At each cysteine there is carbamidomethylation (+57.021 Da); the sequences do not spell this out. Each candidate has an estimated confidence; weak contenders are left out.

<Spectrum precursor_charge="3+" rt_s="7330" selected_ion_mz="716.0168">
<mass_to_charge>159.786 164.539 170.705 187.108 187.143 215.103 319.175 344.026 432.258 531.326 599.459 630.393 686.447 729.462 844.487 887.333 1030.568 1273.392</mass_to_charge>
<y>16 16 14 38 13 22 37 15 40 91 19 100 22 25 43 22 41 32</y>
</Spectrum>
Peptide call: DVVNEMGEELDADVVVIGSR
Confidence: 0.90
PTMs: none | Error: +1.2 ppm | Bond coverage: 8 of 19 | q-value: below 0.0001 | Order not fixed by the main ion series: D1-V2, V3-L10, D11-A12, G18-R20
Assignments: 187.108: a2, 215.103: b2, 319.175: y3, 432.258: y4, 531.326: y5, 630.393: y6, 729.462: y7, 844.487: y8, 1030.568: y10

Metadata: Species sampled: Salmonella enterica subsp. enterica serovar Typhimurium str. 14028S. Sample conditions: strain: 14028s (NCTC 12023); genotype: wild type; material: whole cell lysate; treatment: growth temperature 20 °C; medium: LB medium. enzyme=trypsin. Run on Q Exactive.